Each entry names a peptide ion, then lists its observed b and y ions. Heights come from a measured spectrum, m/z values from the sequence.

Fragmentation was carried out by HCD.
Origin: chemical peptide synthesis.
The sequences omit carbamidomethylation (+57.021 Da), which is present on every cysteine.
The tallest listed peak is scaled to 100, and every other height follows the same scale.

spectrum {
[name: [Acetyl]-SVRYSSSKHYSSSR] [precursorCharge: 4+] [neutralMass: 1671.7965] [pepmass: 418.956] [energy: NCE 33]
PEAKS
175.119 24.0% y1+
193.113 2.0% b3++
229.118 1.0% b2+
262.151 8.0% y2+
317.826 1.0% y8+++
318.161 1.0% b5++
346.837 3.0% y9+++
349.183 33.0% y3+
368.672 67.0% y6++
385.219 45.0% b3+
432.720 7.0% y7++
436.215 85.0% y4+
442.214 2.0% b11+++
476.236 15.0% y8++
482.236 15.0% y12+++
515.259 28.0% y13+++
519.752 17.0% y9++
537.770 3.0% b9++
548.283 14.0% b4+
563.268 11.0% y10++
599.278 100.0% y5+
635.315 5.0% b5+
644.799 4.0% y11++
736.337 38.0% y6+
864.432 2.0% y7+
937.474 6.0% b8+
}

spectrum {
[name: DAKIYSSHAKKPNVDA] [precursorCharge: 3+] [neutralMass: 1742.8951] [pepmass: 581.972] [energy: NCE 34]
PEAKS
187.071 28.0% b2+
205.082 32.0% y2+
304.150 5.0% y3+
315.166 27.0% b3+
418.193 2.0% y4+
421.740 4.0% y8++
428.250 46.0% b4+
451.722 19.0% b8++
487.241 5.0% b9++
490.270 41.0% y9++
515.246 45.0% y5+
533.786 17.0% y10++
551.288 2.0% b10++
577.302 33.0% y11++
591.314 9.0% b5+
643.341 17.0% y6+
658.833 92.0% y12++
715.375 100.0% y13++
720.883 8.0% b13++
765.378 10.0% b7+
770.418 7.0% b14++
771.436 28.0% y7+
779.423 22.0% y14++
842.473 26.0% y8+
902.437 2.0% b8+
979.532 7.0% y9+
1066.564 3.0% y10+
1153.596 3.0% y11+
1229.664 2.0% b11+
}

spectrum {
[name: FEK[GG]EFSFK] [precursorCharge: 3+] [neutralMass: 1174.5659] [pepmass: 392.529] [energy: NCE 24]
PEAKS
147.113 33.0% y1+
191.110 4.0% y3++
260.132 8.0% b3++
264.644 12.0% y4++
277.118 45.0% b2+
294.181 32.0% y2+
324.653 8.0% b4++
381.213 100.0% y3+
398.187 2.0% b5++
450.235 45.0% y6++
514.756 6.0% y7++
519.256 11.0% b3+
528.282 77.0% y4+
648.299 8.0% b4+
657.324 38.0% y5+
}

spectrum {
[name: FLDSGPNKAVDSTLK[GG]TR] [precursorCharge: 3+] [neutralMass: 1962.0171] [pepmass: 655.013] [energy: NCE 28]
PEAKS
175.119 5.0% y1+
261.160 22.0% b2+
276.167 5.0% y2+
316.198 4.0% y4++
376.187 7.0% b3+
410.238 5.0% y6++
430.219 3.0% b8++
463.219 3.0% b4+
518.305 21.0% y3+
572.785 4.0% b11++
616.301 4.0% b12++
631.389 13.0% y4+
722.399 10.0% y12++
732.436 7.0% y5+
750.910 19.0% y13++
794.426 26.0% y14++
819.468 11.0% y6+
851.940 100.0% y15++
908.482 23.0% y16++
930.468 8.0% b9+
934.495 25.0% y7+
1029.536 4.0% b10+
1033.564 8.0% y8+
1104.601 7.0% y9+
1144.563 5.0% b11+
}

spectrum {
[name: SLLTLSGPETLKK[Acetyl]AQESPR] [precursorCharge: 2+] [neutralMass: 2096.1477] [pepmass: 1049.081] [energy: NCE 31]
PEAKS
175.119 4.0% y1+
201.123 40.0% b2+
272.172 10.0% y2+
314.207 28.0% b3+
359.204 18.0% y3+
415.255 36.0% b4+
488.246 6.0% y4+
600.341 3.0% y10++
616.305 14.0% y5+
687.342 30.0% y6+
713.388 21.0% y12++
741.899 38.0% y13++
785.415 51.0% y14++
841.957 32.0% y15++
857.448 36.0% y7+
892.481 50.0% y16++
949.023 35.0% y17++
985.543 34.0% y8+
1005.565 4.0% y18++
1098.627 20.0% y9+
1199.674 14.0% y10+
1425.770 52.0% y12+
1482.791 70.0% y13+
1569.823 100.0% y14+
1682.907 21.0% y15+
1783.955 6.0% y16+
}